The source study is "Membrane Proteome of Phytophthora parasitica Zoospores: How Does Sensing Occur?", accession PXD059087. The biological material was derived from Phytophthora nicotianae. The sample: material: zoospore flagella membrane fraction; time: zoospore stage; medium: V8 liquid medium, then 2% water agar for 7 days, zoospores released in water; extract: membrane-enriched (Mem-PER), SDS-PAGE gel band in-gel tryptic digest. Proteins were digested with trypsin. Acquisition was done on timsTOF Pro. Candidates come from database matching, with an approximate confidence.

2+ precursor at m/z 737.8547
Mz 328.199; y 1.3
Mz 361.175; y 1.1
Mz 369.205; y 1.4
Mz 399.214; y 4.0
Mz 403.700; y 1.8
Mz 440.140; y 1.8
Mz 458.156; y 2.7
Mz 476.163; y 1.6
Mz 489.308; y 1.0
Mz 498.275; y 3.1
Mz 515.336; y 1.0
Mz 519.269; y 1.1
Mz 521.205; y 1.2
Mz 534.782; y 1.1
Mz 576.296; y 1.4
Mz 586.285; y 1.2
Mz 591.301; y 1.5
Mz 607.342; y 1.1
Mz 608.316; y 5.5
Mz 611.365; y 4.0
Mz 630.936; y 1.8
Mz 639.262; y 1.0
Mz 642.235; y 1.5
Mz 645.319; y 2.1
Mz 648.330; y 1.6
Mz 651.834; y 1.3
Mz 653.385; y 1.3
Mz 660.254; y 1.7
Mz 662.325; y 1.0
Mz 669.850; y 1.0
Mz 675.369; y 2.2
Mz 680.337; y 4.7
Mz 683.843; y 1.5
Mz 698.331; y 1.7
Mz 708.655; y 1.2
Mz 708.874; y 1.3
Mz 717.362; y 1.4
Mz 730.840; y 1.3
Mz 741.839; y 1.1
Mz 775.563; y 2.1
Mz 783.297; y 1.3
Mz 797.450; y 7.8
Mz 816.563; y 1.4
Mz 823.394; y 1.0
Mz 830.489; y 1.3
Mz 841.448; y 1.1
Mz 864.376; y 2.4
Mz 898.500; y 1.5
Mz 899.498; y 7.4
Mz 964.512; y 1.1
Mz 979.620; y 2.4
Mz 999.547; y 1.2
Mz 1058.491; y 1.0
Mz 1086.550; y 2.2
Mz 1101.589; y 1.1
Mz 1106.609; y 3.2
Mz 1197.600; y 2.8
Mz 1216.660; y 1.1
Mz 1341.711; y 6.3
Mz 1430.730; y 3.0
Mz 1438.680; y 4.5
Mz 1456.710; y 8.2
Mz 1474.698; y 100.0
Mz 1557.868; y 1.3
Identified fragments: y3 +SHR 399.214 | y4 +V 498.275 | y5 +L 611.365 | y6 +W 797.450 | y7 +T 898.500 | y8 +T 999.547 | y10(2+) +ES 608.316 | y11(2+) +S 651.834 | y12(2+) +G 680.337 | b5 476.163 | y9-H2O(2+) 534.782 | y10-H2O 1197.600 | b5-H2O 458.156 | b7-H2O 660.254 | b10-H2O 1058.491 | precursor 1474.698
Call: DGSESTTWLVSHR
P(correct): 99%
Modified residues: none
Elemental formula: C62H95N19O23
Calculated mass: 1473.6848 Da
Precursor mass error: +6.8 ppm
Matched intensity: 61%
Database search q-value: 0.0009
Measured neutral mass: 1473.695 Da
Order not fixed by the main ion series: E4-S5, S11-R13